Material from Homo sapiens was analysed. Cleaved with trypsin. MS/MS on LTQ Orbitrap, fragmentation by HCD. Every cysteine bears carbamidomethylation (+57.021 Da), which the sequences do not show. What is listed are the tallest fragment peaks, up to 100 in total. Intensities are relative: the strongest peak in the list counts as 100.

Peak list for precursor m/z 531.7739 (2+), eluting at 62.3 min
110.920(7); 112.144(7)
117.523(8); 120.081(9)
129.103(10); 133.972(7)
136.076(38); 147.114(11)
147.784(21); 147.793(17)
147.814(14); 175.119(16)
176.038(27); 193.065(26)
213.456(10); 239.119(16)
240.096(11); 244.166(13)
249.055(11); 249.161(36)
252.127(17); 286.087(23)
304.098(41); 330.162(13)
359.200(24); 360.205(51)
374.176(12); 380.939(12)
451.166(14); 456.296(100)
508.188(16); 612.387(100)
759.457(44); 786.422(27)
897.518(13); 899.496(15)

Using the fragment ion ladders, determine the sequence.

The neutral mass calculated from the precursor m/z 531.7739 and charge 2+ is 1061.533 Da.

y ladder, starting at 19.018 for water plus a proton, read from the C-terminus:
y1 175.119: +156.101 = R
y? 456.296: +281.177 = an unassigned stretch
y? 612.387: +156.091 = maybe R, or G + V; order not shown
y? 759.457: +147.070 = F
Interval from the last y ion to the full peptide (MH+): 303.08 = an unassigned stretch

b series read N-terminus first; origin at a proton (1.007):
b1 176.038: +175.031 = M(+15.99) with the terminal +27.99
b2 304.098: +128.060 = Q
b3 451.166: +147.068 = F
b4 508.188: +57.022 = G

From b 508.188, y 456.296 and the neutral mass: 99.06 = V

Result: (fo)-M(ox)QFGV[281.177 Da]R, incomplete where a mass is shown.

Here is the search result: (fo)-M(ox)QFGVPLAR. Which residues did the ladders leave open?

The gap of 281.177 is PLA, calculated 281.174.
The whole peptide comes to 1061.533 Da, against 1061.533 measured.

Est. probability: 0.90
Fragment ions:
  175.119 y1
  456.296 y4
  612.387 y6
  759.457 y7
  176.038 b1
  304.098 b2
  451.166 b3
  508.188 b4
  286.087 b2-H2O
  120.081 imm(F)